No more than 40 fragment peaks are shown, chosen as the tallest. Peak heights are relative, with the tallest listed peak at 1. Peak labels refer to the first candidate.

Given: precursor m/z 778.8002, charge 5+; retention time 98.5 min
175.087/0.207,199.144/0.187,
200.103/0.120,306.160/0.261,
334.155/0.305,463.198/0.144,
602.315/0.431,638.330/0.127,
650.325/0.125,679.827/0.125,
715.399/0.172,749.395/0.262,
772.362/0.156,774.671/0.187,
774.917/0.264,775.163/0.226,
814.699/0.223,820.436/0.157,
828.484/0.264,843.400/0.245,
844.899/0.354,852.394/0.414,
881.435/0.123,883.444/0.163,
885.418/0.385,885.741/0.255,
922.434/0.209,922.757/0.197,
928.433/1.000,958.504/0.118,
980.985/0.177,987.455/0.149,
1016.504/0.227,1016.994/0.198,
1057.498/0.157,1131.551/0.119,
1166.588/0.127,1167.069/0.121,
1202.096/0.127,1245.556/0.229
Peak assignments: b2 (200.103), b12^2 (638.330), b6 (650.325), b7 (749.395), b8 (820.436), y15^2 (881.435), y17^2 (980.985), y18^2 (1016.504), y21^2 (1166.588), y22^2 (1202.096)
Peptide call: AQHAELVAQQQAVLAATQAAQALLETQGHHLC[Carbamidomethyl]PEEK
Confidence in the match: 0.90
Formula: C166H269N51O55S | Intensity explained: 17% | Bond coverage: 10 of 35 | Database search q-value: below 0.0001 | Taxon: Bos taurus
Probable co-eluting peptide: VVIGMDVAASEFYR, charge 2, m/z 778.89; its peaks: b2 (199.144), y6 (772.362), y7 (843.400), y9 (1057.498), y11 (1245.556)

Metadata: The material is from Bos taurus. The sample: material: hypothalamic arcuate nucleus. Digested with trypsin. Instrument = Q Exactive HF; fragmentation = HCD.